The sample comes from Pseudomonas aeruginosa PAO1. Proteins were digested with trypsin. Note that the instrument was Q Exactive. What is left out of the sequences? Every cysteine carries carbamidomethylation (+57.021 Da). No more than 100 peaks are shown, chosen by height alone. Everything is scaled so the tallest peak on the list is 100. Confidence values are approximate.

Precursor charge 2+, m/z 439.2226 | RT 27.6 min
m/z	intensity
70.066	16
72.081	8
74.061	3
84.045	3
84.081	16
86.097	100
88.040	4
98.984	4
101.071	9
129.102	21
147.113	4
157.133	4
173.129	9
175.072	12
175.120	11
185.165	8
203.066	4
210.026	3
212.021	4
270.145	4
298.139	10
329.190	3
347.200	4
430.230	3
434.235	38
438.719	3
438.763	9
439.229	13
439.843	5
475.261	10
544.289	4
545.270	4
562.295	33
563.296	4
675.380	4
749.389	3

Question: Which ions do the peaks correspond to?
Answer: 86.097 [imm(L/I)]; 434.235 [y4]; 562.295 [y5]; 175.072 [a2]; 175.120 [y1]; 298.139 [b3-18]; 101.071 [imm(Q)]; 545.270 [y5-17]; 203.066 [b2]; 88.040 [a1]; 675.380 [y6]; 544.289 [y5-18]; 347.200 [y3]; 563.296 [y5 iso1]; 329.190 [y3-18]; 84.045 [imm(Q-17)]; 74.061 [imm(T)]

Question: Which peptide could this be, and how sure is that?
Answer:
1. DSIQSATR 0.99

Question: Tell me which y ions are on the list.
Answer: y1, y3, y4, y5 and y6.

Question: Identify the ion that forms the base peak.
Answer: mz=86.097; ion=imm(L/I); description=the immonium ion of leucine or isoleucine

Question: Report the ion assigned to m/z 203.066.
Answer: The peak at m/z 203.066 belongs to b2, i.e. the first 2 residues (DS), charge 1+.